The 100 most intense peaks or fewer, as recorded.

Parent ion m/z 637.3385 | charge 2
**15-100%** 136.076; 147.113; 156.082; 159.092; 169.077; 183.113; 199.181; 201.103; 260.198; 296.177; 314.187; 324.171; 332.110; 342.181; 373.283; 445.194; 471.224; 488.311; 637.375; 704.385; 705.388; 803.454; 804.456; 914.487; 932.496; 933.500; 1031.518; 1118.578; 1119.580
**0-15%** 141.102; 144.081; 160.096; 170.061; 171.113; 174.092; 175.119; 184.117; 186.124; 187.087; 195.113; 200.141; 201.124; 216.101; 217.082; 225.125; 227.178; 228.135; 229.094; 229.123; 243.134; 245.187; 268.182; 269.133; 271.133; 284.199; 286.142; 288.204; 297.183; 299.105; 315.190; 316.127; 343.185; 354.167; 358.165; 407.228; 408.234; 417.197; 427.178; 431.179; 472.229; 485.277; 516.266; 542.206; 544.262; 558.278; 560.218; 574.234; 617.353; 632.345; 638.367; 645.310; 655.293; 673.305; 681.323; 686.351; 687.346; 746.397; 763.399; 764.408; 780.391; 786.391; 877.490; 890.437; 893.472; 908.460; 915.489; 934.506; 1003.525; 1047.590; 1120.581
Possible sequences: {"(+42.01)-LWEVSEDLIK": "75%"}
Observed mass: 1272.662 Da
Explained peaks:
147.113	y1
159.092	imm W
160.096	imm W 13C
260.198	y2
314.187	a2
315.190	a2 13C
324.171	b2-18
332.110	SED internal
342.181	b2
343.185	b2 13C
358.165	EDL internal
373.283	y3
431.179	VSED internal
445.194	EVSE internal
471.224	b3
472.229	b3 13C
488.311	y4
617.353	y5
704.385	y6
705.388	y6 13C
803.454	y7
804.456	y7 13C
914.487	y8-18
915.489	y8-18 13C
932.496	y8
933.500	y8 13C
934.506	y8 13C2
1118.578	y9
1119.580	y9 13C
1120.581	y9 13C2

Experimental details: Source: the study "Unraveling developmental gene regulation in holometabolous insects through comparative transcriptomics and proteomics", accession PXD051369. Material from Bombyx mori was analysed. Conditions of this sample: material: whole animal; time: pupa, day 3 post-pupation; stage: pupa. The proteins had been digested by trypsin. The fragmentation method was HCD, and the measurements were made on Orbitrap Exploris 480.